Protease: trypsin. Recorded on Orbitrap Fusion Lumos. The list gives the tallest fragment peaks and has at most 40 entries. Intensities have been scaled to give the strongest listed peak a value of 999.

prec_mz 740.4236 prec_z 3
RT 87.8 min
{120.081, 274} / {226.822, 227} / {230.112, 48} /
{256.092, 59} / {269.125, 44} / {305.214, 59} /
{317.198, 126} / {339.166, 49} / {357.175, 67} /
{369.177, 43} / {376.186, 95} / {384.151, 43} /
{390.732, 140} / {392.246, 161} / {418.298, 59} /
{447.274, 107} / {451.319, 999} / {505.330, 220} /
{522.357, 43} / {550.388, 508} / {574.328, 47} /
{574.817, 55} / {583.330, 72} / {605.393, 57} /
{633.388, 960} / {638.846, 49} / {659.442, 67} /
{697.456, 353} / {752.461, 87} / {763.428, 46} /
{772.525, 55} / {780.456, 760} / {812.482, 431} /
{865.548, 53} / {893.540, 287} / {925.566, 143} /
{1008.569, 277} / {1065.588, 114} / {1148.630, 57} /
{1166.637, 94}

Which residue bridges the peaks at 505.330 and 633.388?
The gap amounts to 128.058; the matching residue is glutamine (Q) at residue mass 128.059.

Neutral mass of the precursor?
Applying (m/z − 1.00728) × 3 yields 2218.249 Da.

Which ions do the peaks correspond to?
451.32: y1, 550.39: y2, 697.46: y3, 812.48: y4, 925.57: y5, 392.25: b1, 505.33: b2, 633.39: b3, 780.46: b4, 893.54: b5, 1008.57: b6, 1065.59: b7, 1166.64: b8, 763.43: b4-NH3, 1148.63: b8-H2O, 605.39: a3, 752.46: a4, 865.55: a5, 230.11: TQ internal, 357.18: QLD internal, 376.19: FLD internal, 120.08: immonium F, 305.21: intact tag

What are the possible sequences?
(+304.21)-SLQFLDGTQLDFVK(+304.21)
Assignment confidence: near certain, 99%

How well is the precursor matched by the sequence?
Theory gives m/z 740.4238; the error is then -0.2 ppm.

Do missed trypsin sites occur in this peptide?
None were missed.

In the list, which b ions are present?
b1, b2, b3, b4, b5, b6, b7 and b8.